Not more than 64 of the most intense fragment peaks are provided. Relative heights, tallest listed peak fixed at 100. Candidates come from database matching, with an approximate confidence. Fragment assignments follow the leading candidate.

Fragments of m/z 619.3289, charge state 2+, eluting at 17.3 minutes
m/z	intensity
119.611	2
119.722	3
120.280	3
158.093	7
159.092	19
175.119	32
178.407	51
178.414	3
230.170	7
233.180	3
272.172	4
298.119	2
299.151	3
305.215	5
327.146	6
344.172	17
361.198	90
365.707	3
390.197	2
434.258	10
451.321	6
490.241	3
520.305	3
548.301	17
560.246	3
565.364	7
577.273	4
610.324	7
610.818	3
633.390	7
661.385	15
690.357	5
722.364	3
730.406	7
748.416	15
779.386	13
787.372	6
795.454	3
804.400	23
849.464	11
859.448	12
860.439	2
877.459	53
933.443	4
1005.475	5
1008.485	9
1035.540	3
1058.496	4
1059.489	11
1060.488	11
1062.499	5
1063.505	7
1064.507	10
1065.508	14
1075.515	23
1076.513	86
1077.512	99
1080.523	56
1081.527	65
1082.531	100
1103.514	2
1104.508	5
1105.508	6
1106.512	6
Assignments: y1-NH3 at 158.093; imm(W) at 159.092; y1 at 175.119; whole tag at 305.215; y2-NH3 at 344.172; y2 at 361.198; b1 at 434.258; y3 at 490.241; a2 at 520.305; b2 at 548.301; y4-NH3 at 560.246; y4 at 577.273; precursor-H2O++ at 610.324; precursor-NH3++ at 610.818; a3 at 633.390; b3 at 661.385; y5 at 690.357; b4-H2O at 730.406; b4 at 748.416; y6-NH3 at 787.372; y6 at 804.400; a5 at 849.464; b5-H2O at 859.448; b5-NH3 at 860.439; b5 at 877.459
Peptide: [TMTpro]-ENISEWR (confident, 99%)
Mods: a TMTpro tag on the N-terminus
Calculated mass: 1236.6423 Da
Mass error: +0.7 ppm
Share of listed intensity explained: 37%
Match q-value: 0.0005
Protein: Ribose-phosphate pyrophosphokinase 1 (PRPS1, P60891)
Location: 157-163
Protein's organism: Homo sapiens
Precursor neutral mass: 1236.643 Da

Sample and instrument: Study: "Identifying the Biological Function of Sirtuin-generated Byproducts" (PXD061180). Source species: Homo sapiens. Conditions of this sample: strain: HCT116; material: cell lysate; extract: soluble fraction after 48-58 °C heat gradient; multiplexed treatments: water control, O-acetyl-ADP-ribose, ADP-ribose, nicotinamide, NAD, AMP (1 mM each). The sample was digested using trypsin. MS2 spectra: HCD, acquired on Orbitrap Fusion Lumos.